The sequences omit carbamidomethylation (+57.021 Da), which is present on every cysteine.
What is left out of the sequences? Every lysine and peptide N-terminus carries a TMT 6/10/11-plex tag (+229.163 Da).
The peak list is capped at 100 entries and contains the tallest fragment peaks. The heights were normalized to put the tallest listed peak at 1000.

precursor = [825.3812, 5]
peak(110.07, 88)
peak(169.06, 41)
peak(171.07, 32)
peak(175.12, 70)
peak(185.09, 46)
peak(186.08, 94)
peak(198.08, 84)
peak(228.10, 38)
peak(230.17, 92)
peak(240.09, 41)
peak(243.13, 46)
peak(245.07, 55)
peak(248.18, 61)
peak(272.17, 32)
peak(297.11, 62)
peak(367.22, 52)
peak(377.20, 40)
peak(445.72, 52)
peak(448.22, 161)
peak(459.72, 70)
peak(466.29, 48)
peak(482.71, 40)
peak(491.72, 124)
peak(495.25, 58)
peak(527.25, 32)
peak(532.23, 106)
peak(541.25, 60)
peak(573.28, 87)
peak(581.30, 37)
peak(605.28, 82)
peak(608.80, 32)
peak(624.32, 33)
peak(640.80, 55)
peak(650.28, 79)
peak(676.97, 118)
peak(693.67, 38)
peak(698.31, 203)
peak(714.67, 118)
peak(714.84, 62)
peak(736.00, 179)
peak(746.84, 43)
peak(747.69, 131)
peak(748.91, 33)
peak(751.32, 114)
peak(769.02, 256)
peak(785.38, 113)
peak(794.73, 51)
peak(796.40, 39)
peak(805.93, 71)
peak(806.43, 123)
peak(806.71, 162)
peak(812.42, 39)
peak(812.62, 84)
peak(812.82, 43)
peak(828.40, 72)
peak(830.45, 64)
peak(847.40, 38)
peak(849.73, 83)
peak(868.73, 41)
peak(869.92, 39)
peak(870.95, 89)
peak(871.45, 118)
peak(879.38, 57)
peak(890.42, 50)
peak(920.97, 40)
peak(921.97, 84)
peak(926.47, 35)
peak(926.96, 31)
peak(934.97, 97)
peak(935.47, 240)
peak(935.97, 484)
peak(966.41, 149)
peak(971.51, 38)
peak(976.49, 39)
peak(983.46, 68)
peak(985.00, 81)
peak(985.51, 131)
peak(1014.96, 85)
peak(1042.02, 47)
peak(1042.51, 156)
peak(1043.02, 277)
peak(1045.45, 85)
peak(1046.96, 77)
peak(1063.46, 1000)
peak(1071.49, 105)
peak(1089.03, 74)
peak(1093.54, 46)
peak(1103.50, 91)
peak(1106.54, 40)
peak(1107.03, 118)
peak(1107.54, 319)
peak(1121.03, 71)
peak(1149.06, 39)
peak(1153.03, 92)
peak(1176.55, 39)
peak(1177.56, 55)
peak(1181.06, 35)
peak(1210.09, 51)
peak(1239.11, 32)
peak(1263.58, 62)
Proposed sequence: M[+15.9949]PM[+15.9949]HSHVQAPDAREEDIVLEGQQSLPSQTSDWSR, probability 0.99
Mods: oxidation on M1 and oxidation on M3
Theoretical neutral mass: 4121.9374 Da
Precursor error: -16.4 ppm
Explained intensity: 40%
Cleavages seen: 21 of 33
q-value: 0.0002
Source protein: Protein FAM171B (Fam171b, Q14CH0)
Position in protein: 588-621
Protein's organism: Mus musculus
Measured neutral mass: 4121.870 Da
Fragment assignments: y1 +R = 175.12, y3 +WS = 448.22, y5 +SD = 650.28, y6 +T = 751.32, y7 +Q = 879.38, y8 +S = 966.41, y9 +P = 1063.46, y9^2 = 532.23, y10 +L = 1176.55, y11 +S = 1263.58, b1 +M[+15.9949] = 377.20, b6^2 = 491.72, b7^2 +V = 541.25, b8^2 +Q = 605.28, b9^2 +A = 640.80, b11^2 +PD = 746.84, b16^2 = 1046.96, b16^3 = 698.31, b17^2 +I = 1103.50, b17^3 = 736.00, b18^2 +V = 1153.03, b18^3 = 769.02, b19^3 +L = 806.71, b20^3 +E = 849.73, b21^3 +G = 868.73, y9-H2O = 1045.45, b6-H2O^2 = 482.71, immonium H = 110.07, whole tag = 230.17

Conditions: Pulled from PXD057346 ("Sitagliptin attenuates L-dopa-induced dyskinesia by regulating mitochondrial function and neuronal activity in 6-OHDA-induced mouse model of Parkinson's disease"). The sample under study is from Mus musculus. Sample details: run type: fraction series; material: striatum; mixed conditions: vehicle + L-dopa and sitagliptin + L-dopa; fraction: fraction 07. Proteins were cut into peptides with trypsin. How were the spectra acquired? On Orbitrap Exploris 240, using HCD.